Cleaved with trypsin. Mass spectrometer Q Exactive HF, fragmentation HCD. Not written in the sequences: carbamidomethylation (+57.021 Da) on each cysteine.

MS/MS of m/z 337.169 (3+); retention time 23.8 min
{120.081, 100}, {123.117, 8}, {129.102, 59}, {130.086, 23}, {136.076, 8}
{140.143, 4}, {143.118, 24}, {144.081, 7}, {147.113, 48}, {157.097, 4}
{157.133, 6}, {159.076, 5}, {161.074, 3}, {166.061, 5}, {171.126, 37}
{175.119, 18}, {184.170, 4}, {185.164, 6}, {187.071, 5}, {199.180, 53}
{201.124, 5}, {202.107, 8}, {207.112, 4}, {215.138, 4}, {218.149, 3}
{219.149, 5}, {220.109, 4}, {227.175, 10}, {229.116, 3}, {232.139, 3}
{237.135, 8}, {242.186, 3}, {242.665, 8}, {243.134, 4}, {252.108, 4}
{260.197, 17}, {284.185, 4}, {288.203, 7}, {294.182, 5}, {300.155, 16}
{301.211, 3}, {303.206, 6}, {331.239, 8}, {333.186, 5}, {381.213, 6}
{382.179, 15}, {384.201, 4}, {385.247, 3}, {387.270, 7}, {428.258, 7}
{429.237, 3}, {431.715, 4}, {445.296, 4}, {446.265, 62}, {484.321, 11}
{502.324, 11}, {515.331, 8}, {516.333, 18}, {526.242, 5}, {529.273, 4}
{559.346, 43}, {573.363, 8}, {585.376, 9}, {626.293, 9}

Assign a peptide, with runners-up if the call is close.
FVHNMSFK
Match confidence: 99%

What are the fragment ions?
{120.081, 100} [F immonium], {123.117, 8} [n/a], {129.102, 59} [y1-H2O], {130.086, 23} [y1-NH3], {136.076, 8} [n/a]
{140.143, 4} [n/a], {143.118, 24} [n/a], {144.081, 7} [n/a], {147.113, 48} [y1], {157.097, 4} [n/a]
{157.133, 6} [n/a], {159.076, 5} [n/a], {161.074, 3} [n/a], {166.061, 5} [n/a], {171.126, 37} [n/a]
{175.119, 18} [n/a], {184.170, 4} [n/a], {185.164, 6} [n/a], {187.071, 5} [n/a], {199.180, 53} [n/a]
{201.124, 5} [n/a], {202.107, 8} [n/a], {207.112, 4} [n/a], {215.138, 4} [n/a], {218.149, 3} [n/a]
{219.149, 5} [a2], {220.109, 4} [n/a], {227.175, 10} [n/a], {229.116, 3} [n/a], {232.139, 3} [n/a]
{237.135, 8} [n/a], {242.186, 3} [n/a], {242.665, 8} [n/a], {243.134, 4} [n/a], {252.108, 4} [n/a]
{260.197, 17} [n/a], {284.185, 4} [n/a], {288.203, 7} [n/a], {294.182, 5} [y2], {300.155, 16} [n/a]
{301.211, 3} [n/a], {303.206, 6} [n/a], {331.239, 8} [n/a], {333.186, 5} [n/a], {381.213, 6} [y3]
{382.179, 15} [y6++], {384.201, 4} [b3], {385.247, 3} [n/a], {387.270, 7} [n/a], {428.258, 7} [n/a]
{429.237, 3} [n/a], {431.715, 4} [y7++], {445.296, 4} [n/a], {446.265, 62} [n/a], {484.321, 11} [n/a]
{502.324, 11} [n/a], {515.331, 8} [n/a], {516.333, 18} [n/a], {526.242, 5} [n/a], {529.273, 4} [n/a]
{559.346, 43} [n/a], {573.363, 8} [n/a], {585.376, 9} [n/a], {626.293, 9} [y5]

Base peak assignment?
The ion F immonium accounts for m/z 120.081: the immonium ion of phenylalanine.

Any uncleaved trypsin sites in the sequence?
None present.

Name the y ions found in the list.
y1, y2, y3, y5, y6 and y7.